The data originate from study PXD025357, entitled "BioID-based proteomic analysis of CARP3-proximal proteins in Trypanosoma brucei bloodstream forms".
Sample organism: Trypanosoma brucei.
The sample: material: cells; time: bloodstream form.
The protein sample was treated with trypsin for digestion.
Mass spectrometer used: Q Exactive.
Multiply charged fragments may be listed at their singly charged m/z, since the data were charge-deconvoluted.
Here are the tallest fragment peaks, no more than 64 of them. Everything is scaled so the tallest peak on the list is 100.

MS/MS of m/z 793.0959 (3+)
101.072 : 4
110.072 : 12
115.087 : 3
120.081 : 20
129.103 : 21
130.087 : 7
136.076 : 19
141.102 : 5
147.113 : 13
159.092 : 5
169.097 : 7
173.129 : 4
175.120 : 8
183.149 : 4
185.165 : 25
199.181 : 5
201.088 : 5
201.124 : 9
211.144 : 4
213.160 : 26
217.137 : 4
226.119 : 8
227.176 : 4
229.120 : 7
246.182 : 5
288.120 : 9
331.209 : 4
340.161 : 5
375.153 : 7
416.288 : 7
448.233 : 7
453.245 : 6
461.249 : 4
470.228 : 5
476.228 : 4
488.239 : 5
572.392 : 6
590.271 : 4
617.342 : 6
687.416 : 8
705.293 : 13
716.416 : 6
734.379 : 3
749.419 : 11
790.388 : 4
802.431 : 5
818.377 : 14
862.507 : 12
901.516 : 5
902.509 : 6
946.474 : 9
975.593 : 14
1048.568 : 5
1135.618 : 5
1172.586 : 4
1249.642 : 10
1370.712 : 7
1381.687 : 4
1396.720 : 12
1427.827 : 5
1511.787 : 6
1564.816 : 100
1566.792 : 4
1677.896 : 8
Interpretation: VLLSSEALPAFNSFVDDKLGVR [very high, 99%]
Molecular formula: C108H173N27O33 | Theoretical neutral mass: 2376.2689 Da | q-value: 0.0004 | Protein match: ubiquitinyl hydrolase 1 (Tb09.211.4910, Q38D19) | Location: 553-574 | Precursor neutral mass: 2376.266 Da
Fragment ions: 120.081 is imm(F); 141.102 is int PA-CO; 169.097 is int PA; 173.129 is int LS-CO; 175.120 is y1; 183.149 is int LP-CO; 185.165 is a2; 199.181 is int LL-CO; 201.088 is int EA; 201.124 is int LS; 211.144 is int LP; 213.160 is b2; 227.176 is int LL; 288.120 is int SEA; 331.209 is y3; 375.153 is int SSEA; 572.392 is y5; 687.416 is y6; 734.379 is y13++; 802.431 is y7; 901.516 is y8; 1048.568 is y9; 1135.618 is y10; 1249.642 is y11; 1396.720 is y12; 1564.816 is y14; 1677.896 is y15